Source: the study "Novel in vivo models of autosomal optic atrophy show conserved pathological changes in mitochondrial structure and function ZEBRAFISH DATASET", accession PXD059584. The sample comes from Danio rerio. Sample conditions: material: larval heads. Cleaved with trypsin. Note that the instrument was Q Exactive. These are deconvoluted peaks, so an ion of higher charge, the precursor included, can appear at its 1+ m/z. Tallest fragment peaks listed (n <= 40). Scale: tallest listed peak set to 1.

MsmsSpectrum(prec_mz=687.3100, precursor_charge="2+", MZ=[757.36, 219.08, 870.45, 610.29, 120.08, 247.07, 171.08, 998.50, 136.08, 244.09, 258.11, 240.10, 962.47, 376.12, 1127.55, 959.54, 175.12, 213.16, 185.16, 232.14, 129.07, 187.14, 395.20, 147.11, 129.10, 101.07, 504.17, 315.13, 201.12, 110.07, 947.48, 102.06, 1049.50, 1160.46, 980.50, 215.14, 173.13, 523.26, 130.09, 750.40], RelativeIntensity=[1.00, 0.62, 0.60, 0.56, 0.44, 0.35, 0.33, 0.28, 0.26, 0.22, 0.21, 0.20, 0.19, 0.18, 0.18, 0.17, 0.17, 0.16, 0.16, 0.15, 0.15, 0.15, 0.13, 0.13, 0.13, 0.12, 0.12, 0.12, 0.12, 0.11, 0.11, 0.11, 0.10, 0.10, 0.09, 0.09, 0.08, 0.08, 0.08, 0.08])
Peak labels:
175.12  y1 +R
232.14  y2 +G
395.20  y3 +Y
523.26  y4 +Q
610.29  y5 +S
757.36  y6 +F
870.45  y7 +L
998.50  y8 +Q
1127.55  y9 +E
247.07  b2 +DM
376.12  b3 +E
504.17  b4 +Q
980.50  y8-H2O
219.08  a2
240.10  int(EQ-H2O)
258.11  int(EQ)
101.07  Imm-Q
102.06  Imm-E
120.08  Imm-F
136.08  Imm-Y
First choice: DMEQLFSQYGR
ID confidence: 0.99
Precursor mass error: -2.0 ppm
Intensity explained: 68%
Organism: Danio rerio